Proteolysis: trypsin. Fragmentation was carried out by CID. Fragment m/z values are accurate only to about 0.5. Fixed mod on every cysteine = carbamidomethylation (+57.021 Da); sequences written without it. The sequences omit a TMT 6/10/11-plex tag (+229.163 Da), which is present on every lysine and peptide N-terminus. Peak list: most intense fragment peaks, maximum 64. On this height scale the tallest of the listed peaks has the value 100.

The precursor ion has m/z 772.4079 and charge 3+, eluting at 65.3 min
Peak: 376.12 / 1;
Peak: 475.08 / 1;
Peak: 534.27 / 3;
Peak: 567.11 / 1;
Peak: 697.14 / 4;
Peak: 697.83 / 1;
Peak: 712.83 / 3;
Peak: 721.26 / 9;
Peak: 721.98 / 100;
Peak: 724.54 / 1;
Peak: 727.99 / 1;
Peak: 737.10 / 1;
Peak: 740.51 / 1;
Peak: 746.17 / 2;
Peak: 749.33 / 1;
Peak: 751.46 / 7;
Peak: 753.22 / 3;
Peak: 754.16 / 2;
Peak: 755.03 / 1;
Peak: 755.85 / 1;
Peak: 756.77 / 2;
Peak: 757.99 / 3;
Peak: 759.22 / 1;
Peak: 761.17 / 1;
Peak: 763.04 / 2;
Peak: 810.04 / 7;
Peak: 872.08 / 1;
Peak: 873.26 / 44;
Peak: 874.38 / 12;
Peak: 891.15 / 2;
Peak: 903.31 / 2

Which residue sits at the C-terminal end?
Lysine, symbol K.

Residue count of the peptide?
The peptide has 17 residues.

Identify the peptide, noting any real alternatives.
  NMAVLDPPDADHLYSAK (99%)

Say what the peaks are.
697.14 [y4], 721.98 [y11++], 873.26 [b6], 753.22 [b12++], 712.83 [y11-H2O++], 874.38 [b6 iso1]

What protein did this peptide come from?
Cell division cycle and apoptosis regulator protein 1 (Ccar1, Q8CH18), residues 429 to 445.

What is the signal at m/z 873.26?
The m/z 873.26 peak is b6, meaning the first 6 residues (NMAVLD), charge 1+.

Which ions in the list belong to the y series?
y4 and y11.